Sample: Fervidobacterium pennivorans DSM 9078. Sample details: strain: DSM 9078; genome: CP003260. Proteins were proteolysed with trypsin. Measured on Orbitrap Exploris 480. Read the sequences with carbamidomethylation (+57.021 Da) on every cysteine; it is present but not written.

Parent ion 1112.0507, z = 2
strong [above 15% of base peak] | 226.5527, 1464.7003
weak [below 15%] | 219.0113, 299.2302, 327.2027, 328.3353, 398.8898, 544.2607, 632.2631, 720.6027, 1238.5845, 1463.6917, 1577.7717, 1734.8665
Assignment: VVQYGVNPQTEVIDYDEVR (prob. 60%); something else (prob. 40%)
Neutral mass: 2222.087 Da
What each peak is: b3 at 327.2027; y10 at 1238.5845; y12 at 1463.6917; y12 iso1 at 1464.7003; y13 at 1577.7717